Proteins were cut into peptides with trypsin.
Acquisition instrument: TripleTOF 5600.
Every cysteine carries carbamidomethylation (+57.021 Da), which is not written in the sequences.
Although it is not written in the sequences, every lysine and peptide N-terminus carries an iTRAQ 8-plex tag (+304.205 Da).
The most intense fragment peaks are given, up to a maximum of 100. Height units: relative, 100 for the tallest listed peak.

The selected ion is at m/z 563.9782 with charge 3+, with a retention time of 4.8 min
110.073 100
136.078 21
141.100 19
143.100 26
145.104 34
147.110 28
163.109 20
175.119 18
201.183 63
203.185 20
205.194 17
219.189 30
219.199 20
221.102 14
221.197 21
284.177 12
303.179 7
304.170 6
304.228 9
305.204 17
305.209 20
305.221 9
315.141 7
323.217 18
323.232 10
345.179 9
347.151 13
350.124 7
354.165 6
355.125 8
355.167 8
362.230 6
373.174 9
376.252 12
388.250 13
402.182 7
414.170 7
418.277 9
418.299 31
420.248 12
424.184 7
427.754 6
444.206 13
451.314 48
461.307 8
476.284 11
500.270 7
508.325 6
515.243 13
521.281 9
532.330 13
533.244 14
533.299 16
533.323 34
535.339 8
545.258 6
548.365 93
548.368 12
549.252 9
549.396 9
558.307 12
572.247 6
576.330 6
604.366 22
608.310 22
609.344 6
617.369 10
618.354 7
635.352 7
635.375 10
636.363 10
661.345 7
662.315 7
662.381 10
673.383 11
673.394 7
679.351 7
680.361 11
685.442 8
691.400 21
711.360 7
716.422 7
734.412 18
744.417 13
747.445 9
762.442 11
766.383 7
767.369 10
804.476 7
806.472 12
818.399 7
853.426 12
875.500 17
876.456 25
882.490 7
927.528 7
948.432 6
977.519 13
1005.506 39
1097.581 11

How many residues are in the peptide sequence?
10 residues.

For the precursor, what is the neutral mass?
Neutral mass: 1688.913 Da; formula: (m/z − 1.00728) × 3.

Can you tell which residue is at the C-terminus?
K, that is, lysine.

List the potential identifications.
IDASANEHPK, 99%

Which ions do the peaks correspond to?
110.073 = immonium H; 418.299 = b(1); 451.314 = y(1); 500.270 = y(6)^2+; 533.323 = b(2); 548.368 = y(2); 558.307 = parent-NH3^3+; 604.366 = b(3); 673.383 = b(4)-H2O; 685.442 = y(3); 691.400 = b(4); 744.417 = b(5)-H2O; 762.442 = b(5); 876.456 = b(6); 977.519 = a(7); 1005.506 = b(7)

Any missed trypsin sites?
No.

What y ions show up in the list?
y1, y2, y3 and y6.

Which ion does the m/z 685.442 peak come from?
m/z 685.442 is due to y(3), that is, the last 3 residues (HPK), charge 1+.

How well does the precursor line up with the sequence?
The error is -10.6 ppm relative to the theoretical m/z of 563.9842.